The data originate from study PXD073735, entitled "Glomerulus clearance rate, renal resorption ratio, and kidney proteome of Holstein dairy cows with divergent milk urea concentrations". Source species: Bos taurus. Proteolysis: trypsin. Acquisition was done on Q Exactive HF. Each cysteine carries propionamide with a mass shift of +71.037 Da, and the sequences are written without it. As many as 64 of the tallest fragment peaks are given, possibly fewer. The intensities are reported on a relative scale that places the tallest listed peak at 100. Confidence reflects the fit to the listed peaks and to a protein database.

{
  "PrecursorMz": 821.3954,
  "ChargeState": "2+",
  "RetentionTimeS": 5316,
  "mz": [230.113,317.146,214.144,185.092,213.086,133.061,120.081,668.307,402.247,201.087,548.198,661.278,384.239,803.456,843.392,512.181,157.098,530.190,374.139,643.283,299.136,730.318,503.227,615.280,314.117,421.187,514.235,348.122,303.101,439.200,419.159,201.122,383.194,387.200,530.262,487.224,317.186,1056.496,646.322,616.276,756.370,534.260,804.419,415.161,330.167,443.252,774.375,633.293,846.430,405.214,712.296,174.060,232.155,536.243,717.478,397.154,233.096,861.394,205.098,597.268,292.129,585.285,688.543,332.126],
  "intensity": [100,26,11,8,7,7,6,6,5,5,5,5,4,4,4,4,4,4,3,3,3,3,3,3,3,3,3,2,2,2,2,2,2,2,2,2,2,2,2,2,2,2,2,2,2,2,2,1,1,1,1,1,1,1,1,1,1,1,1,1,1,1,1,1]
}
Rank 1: EAMTDIISLFGFSPN
Assignment confidence: 0.99
Modified residues: none | Elemental formula: C74H112N16O24S | Precursor error: +0.4 ppm | Explained intensity: 74% | Backbone bonds with an ion: 10 of 14 | Taxon: Bos taurus | Observed mass: 1640.776 Da | Cleavage: one end was not made by the enzyme | Order taken from the database: E1-A2, T4-D5, F10-F12
Fragment assignments:
230.113,y2
317.146,y3
185.092,internal-SP
213.086,y2-NH3
133.061,y1
120.081,Imm-F
668.307,y6
201.087,b2
548.198,b5
661.278,b6
843.392,b8-H2O
157.098,internal-SP-CO
530.190,b5-H2O
643.283,b6-H2O
299.136,y3-H2O
503.227,y5-H2O
314.117,b3-H2O
348.122,internal-MTD
439.200,internal-FGFS
419.159,internal-AMTD
201.122,internal-IS
756.370,b7-H2O
415.161,b4-H2O
330.167,internal-TDI
443.252,internal-TDII
774.375,b7
633.293,a6
405.214,internal-SLFG
233.096,internal-MT
861.394,b8
205.098,internal-FG
292.129,internal-GFS
332.126,b3